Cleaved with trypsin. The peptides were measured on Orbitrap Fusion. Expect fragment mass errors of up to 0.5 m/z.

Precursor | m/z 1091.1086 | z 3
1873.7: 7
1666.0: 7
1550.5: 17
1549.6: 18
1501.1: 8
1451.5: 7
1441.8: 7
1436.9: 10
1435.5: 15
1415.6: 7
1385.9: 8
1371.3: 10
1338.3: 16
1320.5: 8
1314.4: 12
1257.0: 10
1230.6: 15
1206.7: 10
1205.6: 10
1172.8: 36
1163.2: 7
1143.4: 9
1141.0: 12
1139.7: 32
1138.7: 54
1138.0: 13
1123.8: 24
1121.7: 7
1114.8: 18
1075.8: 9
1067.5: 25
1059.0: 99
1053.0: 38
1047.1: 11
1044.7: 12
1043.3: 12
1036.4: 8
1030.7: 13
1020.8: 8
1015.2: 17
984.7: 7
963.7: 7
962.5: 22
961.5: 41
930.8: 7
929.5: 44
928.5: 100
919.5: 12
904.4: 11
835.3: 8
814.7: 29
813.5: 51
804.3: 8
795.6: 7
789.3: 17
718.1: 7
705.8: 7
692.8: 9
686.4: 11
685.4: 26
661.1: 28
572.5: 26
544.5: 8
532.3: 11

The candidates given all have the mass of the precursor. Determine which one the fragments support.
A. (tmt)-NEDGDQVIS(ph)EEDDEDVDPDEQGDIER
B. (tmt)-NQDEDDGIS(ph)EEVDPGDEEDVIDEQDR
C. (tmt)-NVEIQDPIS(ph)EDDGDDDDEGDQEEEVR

Choose C, (tmt)-NVEIQDPIS(ph)EDDGDDDDEGDQEEEVR.

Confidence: confident, 99%
Fragment matches: {"y(4)": 532.3, "y(6)": 789.3, "y(7)": 904.4, "y(8)": 961.5, "y(10)": 1205.6, "y(11)": 1320.5, "y(12)": 1435.5, "y(14)²⁺": 804.3, "y(16)²⁺": 919.5, "y(18)²⁺": 1067.5, "y(19)²⁺": 1123.8, "y(20)²⁺": 1172.8, "b(3)": 572.5, "b(4)": 685.4, "b(5)": 813.5, "b(6)": 928.5, "b(8)": 1138.7, "b(11)": 1549.6, "b(8)-NH3": 1121.7, "b(21)-H3PO4²⁺": 1257.0, "b(23)-H3PO4²⁺": 1385.9, "y(5) or y(11)²⁺": 661.1, "b(4)+i": 686.4, "b(5)+i": 814.7, "b(6)+i": 929.5, "y(8)+i": 962.5, "b(8)+i": 1139.7}